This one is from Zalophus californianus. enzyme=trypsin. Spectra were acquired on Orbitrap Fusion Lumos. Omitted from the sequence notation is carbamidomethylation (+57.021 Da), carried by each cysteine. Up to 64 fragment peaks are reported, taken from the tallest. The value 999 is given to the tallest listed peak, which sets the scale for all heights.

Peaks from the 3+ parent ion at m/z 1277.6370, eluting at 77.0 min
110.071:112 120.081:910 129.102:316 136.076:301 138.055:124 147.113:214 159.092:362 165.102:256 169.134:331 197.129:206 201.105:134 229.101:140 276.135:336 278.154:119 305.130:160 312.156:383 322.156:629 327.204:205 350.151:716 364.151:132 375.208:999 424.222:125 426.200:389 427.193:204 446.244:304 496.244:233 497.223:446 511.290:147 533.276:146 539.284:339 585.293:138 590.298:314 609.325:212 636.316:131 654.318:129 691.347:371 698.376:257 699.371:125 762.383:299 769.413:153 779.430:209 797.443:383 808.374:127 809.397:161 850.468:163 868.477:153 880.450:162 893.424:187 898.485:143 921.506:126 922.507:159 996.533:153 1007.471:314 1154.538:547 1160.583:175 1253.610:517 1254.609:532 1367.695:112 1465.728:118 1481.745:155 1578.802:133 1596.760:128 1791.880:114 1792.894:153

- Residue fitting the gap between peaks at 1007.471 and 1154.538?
  The residue mass of phenylalanine (F) is 147.068, which matches the gap of 147.067.

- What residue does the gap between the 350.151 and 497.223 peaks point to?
  A difference of 147.072 is observed; it matches phenylalanine (F), residue mass 147.068.

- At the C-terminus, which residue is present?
  K = lysine.

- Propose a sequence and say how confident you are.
  WYFIAGAAPTKEELVTFDPVDNIVFNMATGSAPMK
ID confidence: secure, 99%

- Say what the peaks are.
  375.208 y3; 120.081 immonium F; 350.151 b2; 322.156 a2; 1154.538 y11; 1254.609 y12 isotope; 1253.610 y12; 497.223 b3; 426.200 internal PVDN; 312.156 internal DPV; 691.347 y7; 159.092 immonium W; 539.284 internal PVDNI; 169.134 internal PV-CO; 129.102 y1-H2O; 1007.471 y10; 590.298 y6; 446.244 y4; 136.076 immonium Y; 762.383 y8; 698.376 internal PTKEEL; 147.113 y1; 197.129 internal PV; 327.204 internal PTK; 893.424 y9; 809.397 b7; 1792.894 y17 isotope; 533.276 y5; 229.101 internal PM; 585.293 internal PTKEE; 201.105 internal PM-CO; 364.151 internal TFD; 424.222 internal YFI; 278.154 y2; 1791.880 y17